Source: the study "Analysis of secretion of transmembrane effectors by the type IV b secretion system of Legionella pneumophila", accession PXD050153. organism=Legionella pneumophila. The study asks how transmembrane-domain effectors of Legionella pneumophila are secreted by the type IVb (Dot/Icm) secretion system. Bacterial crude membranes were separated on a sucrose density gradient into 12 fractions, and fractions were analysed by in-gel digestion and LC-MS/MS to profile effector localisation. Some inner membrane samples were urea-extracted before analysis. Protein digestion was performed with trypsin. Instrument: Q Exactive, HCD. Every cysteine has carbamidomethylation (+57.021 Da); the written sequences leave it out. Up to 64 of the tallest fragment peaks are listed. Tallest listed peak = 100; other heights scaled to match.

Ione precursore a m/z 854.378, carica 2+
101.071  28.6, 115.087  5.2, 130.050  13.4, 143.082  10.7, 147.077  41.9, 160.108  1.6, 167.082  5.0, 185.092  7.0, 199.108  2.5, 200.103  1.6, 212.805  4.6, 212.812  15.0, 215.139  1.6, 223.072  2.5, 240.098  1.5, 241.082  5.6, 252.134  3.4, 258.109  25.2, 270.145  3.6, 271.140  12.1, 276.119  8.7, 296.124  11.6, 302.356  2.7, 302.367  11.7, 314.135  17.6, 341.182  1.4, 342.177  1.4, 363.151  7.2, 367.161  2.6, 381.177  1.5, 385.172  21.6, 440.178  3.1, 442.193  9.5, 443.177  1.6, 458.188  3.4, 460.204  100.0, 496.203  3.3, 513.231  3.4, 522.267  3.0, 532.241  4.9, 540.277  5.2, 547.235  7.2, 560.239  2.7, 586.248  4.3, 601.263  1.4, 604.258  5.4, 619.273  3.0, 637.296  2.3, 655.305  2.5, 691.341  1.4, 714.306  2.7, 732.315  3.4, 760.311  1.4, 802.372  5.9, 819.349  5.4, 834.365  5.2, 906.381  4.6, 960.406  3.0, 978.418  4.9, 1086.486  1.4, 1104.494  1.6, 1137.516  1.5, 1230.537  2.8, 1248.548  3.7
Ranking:
- AAQPTADFSSQGSPSEQ, 0.99
Modified residues: none
Chemical formula: C70H106N20O30
Intensity explained: 82%
Cleavages seen: 13 of 16
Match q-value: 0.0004
From protein: IcmX (IcmY) (icmX, Q5ZS30)
Position in protein: 450-466
Organism: Legionella pneumophila
Peak labels: y1 +Q 147.077 | y2 +E 276.119 | y3 +S 363.151 | y4 +P 460.204 | y5 +S 547.235 | y6 +G 604.258 | y7 +Q 732.315 | y8 +S 819.349 | y9 +S 906.381 | b2 +AA 143.082 | b3 +Q 271.140 | b6 +PTA 540.277 | b7 +D 655.305 | b8 +F 802.372 | b11 +SSQ 1104.494 | b13 +GS 1248.548 | y1-NH3 130.050 | y2-H2O 258.109 | y4-H2O 442.193 | y4-NH3 443.177 | y6-H2O 586.248 | y7-H2O 714.306 | b6-H2O 522.267 | b7-H2O 637.296 | b11-H2O 1086.486 | b13-H2O 1230.537 | a2 115.087 | int SP-H2O 167.082 | int SP 185.092 | int PT 199.108 | int AQ 200.103 | int PTA-H2O 252.134 | int PTA 270.145 | int PSE-H2O 296.124 | int PSE 314.135 | int PTAD 385.172 | int PTADF 532.241 | int PTADFS 619.273 | imm Q 101.071